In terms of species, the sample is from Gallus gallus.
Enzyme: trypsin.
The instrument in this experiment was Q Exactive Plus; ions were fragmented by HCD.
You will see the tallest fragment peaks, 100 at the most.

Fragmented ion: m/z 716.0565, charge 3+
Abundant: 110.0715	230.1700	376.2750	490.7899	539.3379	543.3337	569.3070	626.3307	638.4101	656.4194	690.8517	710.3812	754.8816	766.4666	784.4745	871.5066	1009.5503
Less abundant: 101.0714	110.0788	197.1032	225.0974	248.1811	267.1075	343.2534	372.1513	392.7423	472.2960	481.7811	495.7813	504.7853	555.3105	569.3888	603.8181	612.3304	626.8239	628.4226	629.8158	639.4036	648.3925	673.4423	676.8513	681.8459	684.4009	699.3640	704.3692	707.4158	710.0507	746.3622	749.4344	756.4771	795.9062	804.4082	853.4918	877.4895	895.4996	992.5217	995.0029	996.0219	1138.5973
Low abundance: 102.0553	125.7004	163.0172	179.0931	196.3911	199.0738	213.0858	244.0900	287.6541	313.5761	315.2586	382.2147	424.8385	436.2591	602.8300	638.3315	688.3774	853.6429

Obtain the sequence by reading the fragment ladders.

The 3+ precursor at m/z 716.0565 corresponds to a neutral mass of 2145.148 Da.

y ladder, starting at 19.018 for water plus a proton, read from the C-terminus:
y1 376.2750: +357.2572 = K(+229.16)
y2 539.3379: +163.0629 = Y
y3 638.4101: +99.0722 = V
y4 766.4666: +128.0565 = Q
y5 895.4996: +129.0330 = E
y6 1009.5503: +114.0507 = N
y7 1138.5973: +129.0470 = E
Intact peptide (MH+) less the final y ion: 1007.56 = residues not identified by this step

b series from the N-terminal end, starting value H+ (1.007):
b1 343.2534: +342.2461 = L/I with the terminal +229.16
b2 472.2960: +129.0426 = E
b3 543.3337: +71.0377 = A
b4 656.4194: +113.0857 = L/I
b5 784.4745: +128.0551 = Q
b6 871.5066: +87.0321 = S

Across the two ladders, b 871.5066 to the complement of y 1138.5973: 137.06 = H

Peptide matched to the spectrum: (+229.16)-IEALQSHENEQVYK(+229.16), computed mass 2145.147 Da. These steps cannot tell L from I.

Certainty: very high, 99%
Interpreted peaks: 101.0714 imm Q | 102.0553 imm E | 110.0715 imm H | 197.1032 SH-CO internal | 225.0974 SH internal | 230.1700 tag ion | 244.0900 EN internal | 267.1075 HE internal | 315.2586 a1 | 343.2534 b1 | 372.1513 NEQ internal | 376.2750 y1 | 472.2960 b2 | 495.7813 b7-H2O++ | 504.7853 b7++ | 539.3379 y2 | 543.3337 b3 | 569.3070 b8++ | 626.3307 b9++ | 628.4226 a4 | 629.8158 y8-NH3++ | 638.3315 y8++ | 638.4101 y3 | 656.4194 b4 | 681.8459 y9++ | 690.8517 b10++ | 710.0507 precursor-H2O+++ | 710.3812 precursor-NH3+++ | 746.3622 b11-NH3++ | 749.4344 y4-NH3 | 754.8816 b11++ | 756.4771 a5 | 766.4666 y4 | 784.4745 b5 | 795.9062 b12-NH3++ | 804.4082 b12++ | 853.4918 b6-H2O | 871.5066 b6 | 877.4895 y5-H2O | 895.4996 y5 | 992.5217 y6-NH3 | 1009.5503 y6 | 1138.5973 y7